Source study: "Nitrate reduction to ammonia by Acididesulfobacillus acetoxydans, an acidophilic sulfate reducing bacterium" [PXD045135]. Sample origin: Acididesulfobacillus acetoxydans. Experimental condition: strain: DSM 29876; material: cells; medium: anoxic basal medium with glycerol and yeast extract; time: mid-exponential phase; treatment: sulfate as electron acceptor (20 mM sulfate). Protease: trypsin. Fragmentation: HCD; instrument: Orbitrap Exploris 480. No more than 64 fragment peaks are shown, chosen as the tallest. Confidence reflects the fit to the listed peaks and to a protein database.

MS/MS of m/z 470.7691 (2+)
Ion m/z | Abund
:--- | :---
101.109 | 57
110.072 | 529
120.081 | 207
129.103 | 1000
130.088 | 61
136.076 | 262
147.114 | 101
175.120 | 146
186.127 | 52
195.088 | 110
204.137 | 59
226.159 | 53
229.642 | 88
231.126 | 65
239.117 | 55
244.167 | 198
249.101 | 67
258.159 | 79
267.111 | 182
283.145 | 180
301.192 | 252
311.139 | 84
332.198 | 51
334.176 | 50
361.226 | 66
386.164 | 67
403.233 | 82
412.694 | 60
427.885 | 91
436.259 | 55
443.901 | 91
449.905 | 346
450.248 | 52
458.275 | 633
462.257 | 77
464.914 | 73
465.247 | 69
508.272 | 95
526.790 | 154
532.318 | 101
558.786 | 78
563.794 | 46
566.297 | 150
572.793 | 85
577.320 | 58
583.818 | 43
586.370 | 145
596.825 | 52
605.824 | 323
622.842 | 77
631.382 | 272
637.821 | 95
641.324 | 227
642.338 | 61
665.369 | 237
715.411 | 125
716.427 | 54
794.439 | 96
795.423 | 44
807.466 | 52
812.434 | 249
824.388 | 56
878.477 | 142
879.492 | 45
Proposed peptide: KFVYAQGK
Certainty: 0.99
PTMs: none; Chemical formula: C45H69N11O11; Calculated monoisotopic mass: 939.5178 Da; Error: +6.2 ppm; Cleavages seen: 7 of 7; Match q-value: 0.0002; Stretches of unproven order: none
Marked peaks:
a1 101.109
imm F 120.081
y1-H2O 129.103
y1-NH3 130.088
imm Y 136.076
y1 147.114
y2-H2O 186.127
y2 204.137
b2-H2O 258.159
y3 332.198
y4 403.233
precursor-NH3(2+) 462.257
y5 566.297
y6 665.369
b7 794.439
y7-NH3 795.423
y7 812.434
Likely interfering peptide: KHEHYEKPSVR/3 at m/z 470.58, with y1 175.120, y4 458.275, y5 586.370, y6 715.411, y7 878.477